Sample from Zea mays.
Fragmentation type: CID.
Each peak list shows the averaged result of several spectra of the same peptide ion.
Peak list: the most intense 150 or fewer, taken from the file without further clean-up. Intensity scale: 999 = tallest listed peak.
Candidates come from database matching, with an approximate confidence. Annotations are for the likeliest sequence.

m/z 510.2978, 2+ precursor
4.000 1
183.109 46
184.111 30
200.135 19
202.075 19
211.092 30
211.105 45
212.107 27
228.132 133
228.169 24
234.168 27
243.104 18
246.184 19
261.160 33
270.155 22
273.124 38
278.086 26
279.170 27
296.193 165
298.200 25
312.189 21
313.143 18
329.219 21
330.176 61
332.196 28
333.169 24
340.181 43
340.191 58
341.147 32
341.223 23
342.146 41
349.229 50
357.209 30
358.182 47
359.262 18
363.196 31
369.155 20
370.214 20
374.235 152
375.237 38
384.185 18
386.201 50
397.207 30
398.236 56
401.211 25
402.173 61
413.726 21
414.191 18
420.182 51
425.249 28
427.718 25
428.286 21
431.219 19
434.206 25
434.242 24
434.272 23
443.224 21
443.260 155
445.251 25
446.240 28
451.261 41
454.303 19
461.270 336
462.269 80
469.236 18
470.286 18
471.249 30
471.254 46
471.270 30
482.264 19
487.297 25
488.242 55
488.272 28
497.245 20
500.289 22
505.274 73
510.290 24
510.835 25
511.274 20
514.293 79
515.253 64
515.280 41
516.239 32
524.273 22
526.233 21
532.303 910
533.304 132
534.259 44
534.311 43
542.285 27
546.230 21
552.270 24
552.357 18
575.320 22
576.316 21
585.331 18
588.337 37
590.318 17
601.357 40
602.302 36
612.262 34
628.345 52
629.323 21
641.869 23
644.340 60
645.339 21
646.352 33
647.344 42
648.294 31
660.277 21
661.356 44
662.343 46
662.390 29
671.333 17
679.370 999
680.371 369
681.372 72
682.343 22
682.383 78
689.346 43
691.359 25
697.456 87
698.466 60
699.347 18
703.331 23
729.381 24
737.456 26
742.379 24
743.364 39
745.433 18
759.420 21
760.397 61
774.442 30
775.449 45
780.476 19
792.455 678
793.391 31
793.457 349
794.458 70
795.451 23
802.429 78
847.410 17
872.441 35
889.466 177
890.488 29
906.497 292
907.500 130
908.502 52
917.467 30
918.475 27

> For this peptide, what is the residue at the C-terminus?
K, lysine.

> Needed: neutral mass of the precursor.
Mass (neutral) 1018.581 Da, computed as (m/z − 1.00728) × 2.

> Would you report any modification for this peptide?
No modification to report.

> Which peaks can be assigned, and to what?
mz,ion
374.235,y3 +NLK
461.270,y4 +S
532.303,y5 +A
679.370,y6 +F
340.191,y6^2
792.455,y7 +L
906.497,y8 +N
228.132,b2 +LN
341.223,b3 +L
488.272,b4 +F
646.352,b6 +AS
760.397,b7 +N
357.209,y3-NH3
443.260,y4-H2O
514.293,y5-H2O
515.280,y5-NH3
661.356,y6-H2O
662.343,y6-NH3
774.442,y7-H2O
889.466,y8-NH3
211.105,b2-NH3
471.254,b4-NH3
542.285,b5-NH3
628.345,b6-H2O
629.323,b6-NH3
742.379,b7-H2O
743.364,b7-NH3
200.135,a2
510.290,precursor^2
261.160,int LF
332.196,int LFA
386.201,int ASNL
420.182,int FASN
446.240,int NLFA
375.237,y3 isotope
462.269,y4 isotope
533.304,y5 isotope
534.311,y5 2nd isotope
680.371,y6 isotope
681.372,y6 2nd isotope
793.457,y7 isotope
794.458,y7 2nd isotope
795.451,y7 3rd isotope
907.500,y8 isotope
908.502,y8 2nd isotope

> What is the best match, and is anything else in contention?
LNLFASNLK
Probability: 0.99

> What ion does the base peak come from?
m/z 679.370 = y6; the last 6 residues (FASNLK), charge 1+.

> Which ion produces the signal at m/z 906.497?
m/z 906.497 is due to y8, that is, the last 8 residues (NLFASNLK), charge 1+.

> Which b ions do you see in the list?
b2, b3, b4, b6 and b7.